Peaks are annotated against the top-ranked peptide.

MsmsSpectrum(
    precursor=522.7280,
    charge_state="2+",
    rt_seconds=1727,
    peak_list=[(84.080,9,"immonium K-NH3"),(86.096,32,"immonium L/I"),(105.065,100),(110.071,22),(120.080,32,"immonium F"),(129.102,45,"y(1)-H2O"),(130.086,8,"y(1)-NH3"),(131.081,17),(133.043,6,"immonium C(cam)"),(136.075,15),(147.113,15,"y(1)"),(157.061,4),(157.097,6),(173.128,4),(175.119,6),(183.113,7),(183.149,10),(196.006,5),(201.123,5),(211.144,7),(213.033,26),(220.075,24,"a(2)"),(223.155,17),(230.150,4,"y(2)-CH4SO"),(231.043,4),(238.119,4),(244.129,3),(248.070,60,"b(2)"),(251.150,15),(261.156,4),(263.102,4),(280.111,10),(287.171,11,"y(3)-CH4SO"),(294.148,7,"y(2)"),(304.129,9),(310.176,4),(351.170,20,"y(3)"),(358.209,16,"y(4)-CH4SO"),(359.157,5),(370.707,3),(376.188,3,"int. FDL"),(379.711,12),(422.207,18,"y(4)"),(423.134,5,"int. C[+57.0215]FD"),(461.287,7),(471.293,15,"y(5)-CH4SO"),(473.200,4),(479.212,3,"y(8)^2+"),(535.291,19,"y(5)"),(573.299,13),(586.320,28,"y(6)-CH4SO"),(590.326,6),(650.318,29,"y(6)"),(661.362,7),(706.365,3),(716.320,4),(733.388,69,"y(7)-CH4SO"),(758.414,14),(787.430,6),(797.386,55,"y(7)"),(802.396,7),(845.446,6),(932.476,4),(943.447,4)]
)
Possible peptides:
1. SC[+57.0215]FDLAGM[+15.9949]K, probability 99%
PTMs: carbamidomethylation on C2 and oxidation on M8
Calculated mass: 1043.4416 Da
Mass error: -0.1 ppm
Intensity explained: 56%
Bonds covered: 8 of 8
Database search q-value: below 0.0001
Neutral mass: 1043.441 Da
Probably co-isolated: LSSPATLNSR [z=2] - 175.12 (y(1)); 201.12 (b(2)); 590.33 (y(5)); 661.36 (y(6)); 758.41 (y(7)); 845.45 (y(8)); 932.48 (y(9))

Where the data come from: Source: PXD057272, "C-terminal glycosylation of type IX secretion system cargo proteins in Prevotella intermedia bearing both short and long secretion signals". The sample is from Prevotella intermedia ATCC 25611 = DSM 20706. The sample was digested using trypsin. The measurements were made on Orbitrap Fusion Lumos.